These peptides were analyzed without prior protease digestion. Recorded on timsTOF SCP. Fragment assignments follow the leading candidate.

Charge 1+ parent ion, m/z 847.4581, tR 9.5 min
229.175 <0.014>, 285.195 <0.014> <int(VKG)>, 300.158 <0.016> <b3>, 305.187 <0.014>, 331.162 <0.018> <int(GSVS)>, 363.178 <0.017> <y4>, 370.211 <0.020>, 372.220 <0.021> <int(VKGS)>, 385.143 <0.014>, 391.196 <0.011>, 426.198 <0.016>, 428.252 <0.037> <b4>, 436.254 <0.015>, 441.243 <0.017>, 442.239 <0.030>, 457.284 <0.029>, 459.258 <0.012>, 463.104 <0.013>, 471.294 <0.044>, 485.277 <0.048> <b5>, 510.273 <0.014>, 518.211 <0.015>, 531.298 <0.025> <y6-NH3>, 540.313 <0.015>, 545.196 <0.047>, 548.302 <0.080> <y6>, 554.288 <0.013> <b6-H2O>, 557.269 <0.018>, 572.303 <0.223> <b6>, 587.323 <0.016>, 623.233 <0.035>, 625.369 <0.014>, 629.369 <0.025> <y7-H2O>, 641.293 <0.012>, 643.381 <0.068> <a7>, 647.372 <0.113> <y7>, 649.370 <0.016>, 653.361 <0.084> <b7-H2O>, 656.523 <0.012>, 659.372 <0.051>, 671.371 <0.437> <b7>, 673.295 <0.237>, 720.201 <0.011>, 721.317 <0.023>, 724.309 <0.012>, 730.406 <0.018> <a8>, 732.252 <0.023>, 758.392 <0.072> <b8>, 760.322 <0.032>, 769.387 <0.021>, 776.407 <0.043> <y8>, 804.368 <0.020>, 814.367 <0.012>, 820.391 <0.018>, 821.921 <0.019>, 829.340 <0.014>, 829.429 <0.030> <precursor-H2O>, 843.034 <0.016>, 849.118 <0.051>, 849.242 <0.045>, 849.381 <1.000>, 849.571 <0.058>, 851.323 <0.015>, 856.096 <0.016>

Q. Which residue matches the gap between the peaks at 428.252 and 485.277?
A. Gap 57.025: glycine (G), residue mass 57.021.

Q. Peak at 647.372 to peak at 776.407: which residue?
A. The residue mass of glutamate (E) is 129.043, which matches the gap of 129.035.

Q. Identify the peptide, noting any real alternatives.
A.
1) AEVKGSVSA | 0.99

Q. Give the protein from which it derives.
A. ATP-dependent DNA helicase Q5 (RECQL5, O94762), residues 881 to 889.

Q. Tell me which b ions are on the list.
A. b3, b4, b5, b6, b7 and b8.

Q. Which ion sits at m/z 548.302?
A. The signal at m/z 548.302 corresponds to y6, namely the last 6 residues (KGSVSA), charge 1+.